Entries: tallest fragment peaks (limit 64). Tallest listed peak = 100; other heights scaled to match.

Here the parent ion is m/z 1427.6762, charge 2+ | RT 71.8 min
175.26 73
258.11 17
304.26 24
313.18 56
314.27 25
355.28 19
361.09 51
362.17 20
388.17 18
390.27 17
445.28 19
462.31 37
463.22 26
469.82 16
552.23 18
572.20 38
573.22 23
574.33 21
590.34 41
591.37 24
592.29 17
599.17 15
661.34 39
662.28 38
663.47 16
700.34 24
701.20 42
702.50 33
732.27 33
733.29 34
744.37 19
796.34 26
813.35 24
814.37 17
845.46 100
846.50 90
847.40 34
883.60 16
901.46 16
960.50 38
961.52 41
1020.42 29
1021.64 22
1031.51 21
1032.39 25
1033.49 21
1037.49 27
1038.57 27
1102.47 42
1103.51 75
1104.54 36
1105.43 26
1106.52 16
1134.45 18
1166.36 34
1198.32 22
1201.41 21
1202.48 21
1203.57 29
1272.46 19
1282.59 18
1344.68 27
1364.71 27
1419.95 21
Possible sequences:
  LAQMQQLSHQDDDAAVAADLAAQTGER selected as M+1, 0.80
  LALM[+15.9949]QQLSHQDDDAAVAADLAAQTGER, 0.10
Measured neutral mass: 2853.338 Da (M+1 peak)
Marked peaks (best match):
- 175.26: y1
- 304.26: y2
- 313.18: b3
- 361.09: y3
- 445.28: y4-NH3
- 462.31: y4
- 572.20: b5
- 590.34: y5
- 661.34: y6
- 700.34: b6
- 732.27: y7
- 796.34: b7-NH3
- 813.35: b7
- 845.46: y8
- 883.60: b8-NH3
- 960.50: y9
- 1020.42: b9-NH3
- 1031.51: y10
- 1037.49: b9
- 1102.47: y11
- 1201.41: y12
- 1272.46: y13

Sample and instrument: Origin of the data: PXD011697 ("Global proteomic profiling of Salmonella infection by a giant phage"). The proteins were cleaved with trypsin. The peptides were measured on Orbitrap Fusion Lumos. Fragment tolerance: 0.5 m/z.